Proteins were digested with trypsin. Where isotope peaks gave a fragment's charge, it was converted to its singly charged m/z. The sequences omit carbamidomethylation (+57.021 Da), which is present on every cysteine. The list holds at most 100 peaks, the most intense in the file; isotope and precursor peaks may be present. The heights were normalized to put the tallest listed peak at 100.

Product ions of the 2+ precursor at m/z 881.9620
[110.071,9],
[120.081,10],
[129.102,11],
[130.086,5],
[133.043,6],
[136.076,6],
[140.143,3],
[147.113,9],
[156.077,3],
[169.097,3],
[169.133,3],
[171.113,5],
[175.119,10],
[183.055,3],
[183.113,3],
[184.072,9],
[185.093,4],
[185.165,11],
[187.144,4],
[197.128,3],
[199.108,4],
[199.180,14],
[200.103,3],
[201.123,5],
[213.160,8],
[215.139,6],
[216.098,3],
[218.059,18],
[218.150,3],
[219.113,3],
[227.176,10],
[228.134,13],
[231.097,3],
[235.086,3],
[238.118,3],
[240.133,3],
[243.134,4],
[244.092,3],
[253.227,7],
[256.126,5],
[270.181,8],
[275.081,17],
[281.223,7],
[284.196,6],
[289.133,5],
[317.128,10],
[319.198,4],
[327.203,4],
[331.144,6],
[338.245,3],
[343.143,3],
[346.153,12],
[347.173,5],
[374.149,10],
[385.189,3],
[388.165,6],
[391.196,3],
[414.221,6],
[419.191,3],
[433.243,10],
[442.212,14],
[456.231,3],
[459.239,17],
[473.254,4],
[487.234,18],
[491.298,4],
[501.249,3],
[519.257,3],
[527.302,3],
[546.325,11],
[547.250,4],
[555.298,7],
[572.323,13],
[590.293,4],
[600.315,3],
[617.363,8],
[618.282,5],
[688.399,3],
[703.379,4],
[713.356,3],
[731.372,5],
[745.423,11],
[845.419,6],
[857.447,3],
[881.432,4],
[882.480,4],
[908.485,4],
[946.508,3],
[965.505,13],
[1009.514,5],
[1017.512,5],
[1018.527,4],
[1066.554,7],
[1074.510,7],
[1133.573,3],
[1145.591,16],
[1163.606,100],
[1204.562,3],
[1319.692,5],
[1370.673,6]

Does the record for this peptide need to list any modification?
Modifications to report: none.

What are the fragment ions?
[(129.102, "y1-H2O"), (130.086, "y1-NH3"), (133.043, "immonium C(cam)"), (136.076, "immonium Y"), (147.113, "y1"), (199.180, "a2"), (200.103, "int(GAA)"), (201.123, "y2-NH3"), (218.150, "y2"), (227.176, "b2"), (275.081, "int(GCG)"), (284.196, "b3"), (317.128, "int(CGV)"), (319.198, "y3"), (331.144, "int(LGC)"), (374.149, "int(GCGV)"), (388.165, "int(LGCG)"), (419.191, "int(PTGY)"), (433.243, "y4"), (473.254, "a5"), (501.249, "b5"), (546.325, "y5"), (547.250, "int(PTGYGA)"), (572.323, "a6"), (600.315, "b6"), (617.363, "y6"), (688.399, "y7"), (745.423, "y8"), (908.485, "y9"), (965.505, "y10"), (1066.554, "y11"), (1145.591, "y12-H2O"), (1163.606, "y12"), (1319.692, "y14")]

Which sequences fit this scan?
LLGCGVPTGYGAALNTAK, probability 99%